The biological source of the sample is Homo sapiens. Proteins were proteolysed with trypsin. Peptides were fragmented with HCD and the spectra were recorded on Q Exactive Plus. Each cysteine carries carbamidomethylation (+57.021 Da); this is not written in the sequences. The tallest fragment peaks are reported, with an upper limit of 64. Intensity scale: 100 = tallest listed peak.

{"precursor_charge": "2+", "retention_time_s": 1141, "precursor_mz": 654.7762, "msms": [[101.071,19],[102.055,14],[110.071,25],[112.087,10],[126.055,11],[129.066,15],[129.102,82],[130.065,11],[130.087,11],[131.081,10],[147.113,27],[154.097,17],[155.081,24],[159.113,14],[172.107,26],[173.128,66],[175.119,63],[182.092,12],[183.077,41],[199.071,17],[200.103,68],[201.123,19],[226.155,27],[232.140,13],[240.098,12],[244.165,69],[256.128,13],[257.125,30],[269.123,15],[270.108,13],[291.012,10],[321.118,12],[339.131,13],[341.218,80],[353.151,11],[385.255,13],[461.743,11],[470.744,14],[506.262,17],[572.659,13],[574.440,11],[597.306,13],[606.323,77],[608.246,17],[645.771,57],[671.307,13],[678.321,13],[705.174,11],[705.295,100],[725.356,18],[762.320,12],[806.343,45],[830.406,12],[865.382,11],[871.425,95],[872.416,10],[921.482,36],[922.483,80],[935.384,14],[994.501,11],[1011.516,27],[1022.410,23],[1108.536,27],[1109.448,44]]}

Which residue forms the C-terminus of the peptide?
Arginine, i.e. R.

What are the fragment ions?
175.12 [y1], 608.25 [y5], 705.30 [y6], 353.15 [y6^2], 806.34 [y7], 935.38 [y8], 1022.41 [y9], 1109.45 [y10], 200.10 [b2], 182.09 [b2-18], 183.08 [b2-17], 269.12 [b3-18], 270.11 [b3-17], 101.07 [a1], 172.11 [a2], 645.77 [precursor-18^2], 256.13 [internal-TPG], 102.06 [immonium E], 112.09 [immonium R-17]

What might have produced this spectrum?
QASSETPGCTDR
Certainty: high

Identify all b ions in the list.
b2.